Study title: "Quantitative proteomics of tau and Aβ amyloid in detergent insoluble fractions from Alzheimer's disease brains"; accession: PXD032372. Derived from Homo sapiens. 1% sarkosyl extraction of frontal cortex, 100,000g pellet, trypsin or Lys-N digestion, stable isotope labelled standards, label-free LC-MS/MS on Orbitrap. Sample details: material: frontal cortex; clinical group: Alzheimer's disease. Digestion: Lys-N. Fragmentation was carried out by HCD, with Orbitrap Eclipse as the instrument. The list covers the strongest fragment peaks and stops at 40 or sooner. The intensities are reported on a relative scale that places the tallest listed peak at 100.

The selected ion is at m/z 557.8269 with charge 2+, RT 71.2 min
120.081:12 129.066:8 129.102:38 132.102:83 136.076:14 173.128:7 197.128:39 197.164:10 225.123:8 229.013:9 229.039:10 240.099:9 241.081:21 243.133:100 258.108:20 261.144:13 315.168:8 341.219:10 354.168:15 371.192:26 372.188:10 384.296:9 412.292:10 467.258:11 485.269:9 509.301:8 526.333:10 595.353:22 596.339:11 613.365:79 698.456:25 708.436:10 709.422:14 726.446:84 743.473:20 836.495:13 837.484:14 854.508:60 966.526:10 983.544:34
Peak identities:
y1 +L	132.102
y2 +E	261.144
b4	412.292
b5 +N	526.333
b6 +S	613.365
b7 +L	726.446
b8 +Q	854.508
b9 +E	983.544
y2-H2O	243.133
y3-H2O	371.192
b6-H2O	595.353
b6-NH3	596.339
b7-H2O	708.436
b7-NH3	709.422
b8-H2O	836.495
b8-NH3	837.484
b9-NH3	966.526
a4	384.296
a7	698.456
internal QE-H2O	240.099
internal QE	258.108
internal INS	315.168
internal GINS	372.188
Sequence: KLGINSLQEL
Certainty: 0.99
PTMs: none
Elemental formula: C49H87N13O16
Intensity explained: 73%
Bonds covered: 6 of 9
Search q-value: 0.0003
Source protein: Tumor protein D52 (TPD52, P55327)
Residues: 110-119
Measured neutral mass: 1113.639 Da
Residues the ladder does not order: K1-I4